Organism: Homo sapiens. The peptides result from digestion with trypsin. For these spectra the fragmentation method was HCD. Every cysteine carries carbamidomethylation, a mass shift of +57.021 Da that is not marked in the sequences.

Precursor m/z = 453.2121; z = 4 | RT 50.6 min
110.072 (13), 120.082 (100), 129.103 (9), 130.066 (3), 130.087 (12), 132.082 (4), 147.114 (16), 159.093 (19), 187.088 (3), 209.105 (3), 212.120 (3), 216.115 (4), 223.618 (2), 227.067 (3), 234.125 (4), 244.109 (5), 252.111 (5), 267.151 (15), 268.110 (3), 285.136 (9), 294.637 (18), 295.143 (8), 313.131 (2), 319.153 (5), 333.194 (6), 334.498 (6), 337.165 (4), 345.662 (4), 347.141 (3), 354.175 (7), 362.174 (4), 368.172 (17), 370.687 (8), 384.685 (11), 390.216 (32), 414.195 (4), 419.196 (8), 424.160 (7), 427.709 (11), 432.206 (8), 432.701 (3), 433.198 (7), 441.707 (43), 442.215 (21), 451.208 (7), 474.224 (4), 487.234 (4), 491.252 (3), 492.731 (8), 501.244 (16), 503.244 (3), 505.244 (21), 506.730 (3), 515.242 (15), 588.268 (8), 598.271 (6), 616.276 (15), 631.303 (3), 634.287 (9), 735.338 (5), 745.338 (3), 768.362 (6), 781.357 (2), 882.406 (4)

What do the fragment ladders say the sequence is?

The neutral mass of the precursor (m/z 453.2121, 4+) is 1808.819 Da.

y series (read from the C-terminus; start 19.018, water plus a proton):
y1 147.114: +128.096 = K
y2 333.194: +186.080 = W
y3 390.216: +57.022 = G
y4 505.244: +115.028 = D
y5 634.287: +129.043 = a mass that would fit E
y6 781.357: +147.070 = F
Subtracting the last y ion from MH+: 1028.47 = a gap (residues unknown)

The b ladder begins at 1.007 (a proton) and is read from the N-terminus:
b2 295.143: +294.136 = a mass that would fit F + F
b3 432.206: +137.063 = H
b4 503.244: +71.038 = A
b5 631.303: +128.059 = Q
b6 768.362: +137.059 = H
b7 882.406: +114.044 = N

Joining the ladders at b 882.406 and y 781.357: 147.07 = F

What the steps support is {294.136}HAQHNFF{129.043}DGWK; they leave the rest open.

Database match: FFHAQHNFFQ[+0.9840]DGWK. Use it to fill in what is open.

- FF: calculated 294.137, observed 294.136
- Q[+0.9840]: calculated 129.043, observed 129.043
Total: 1808.806 Da calculated, 1808.819 Da from the precursor.

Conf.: very high, 99%
Fragment matches: 110.072: H immonium, 120.082: F immonium, 129.103: y1-H2O, 130.087: y1-NH3, 147.114: y1, 159.093: W immonium, 209.105: internal HA, 216.115: internal GW-CO, 244.109: internal GW, 252.111: internal HN, 267.151: a2, 285.136: internal FH, 295.143: b2, 333.194: y2, 337.165: internal HAQ, 384.685: b6^2+, 390.216: y3, 414.195: b3-H2O, 432.206: b3, 432.701: b7-H2O^2+, 433.198: b7-NH3^2+, 441.707: b7^2+, 451.208: internal AQHN, 474.224: internal HAQH, 487.234: y4-H2O, 503.244: b4, 505.244: y4, 506.730: b8-NH3^2+, 515.242: b8^2+, 616.276: y5-H2O, 631.303: b5, 634.287: y5, 768.362: b6, 781.357: y6, 882.406: b7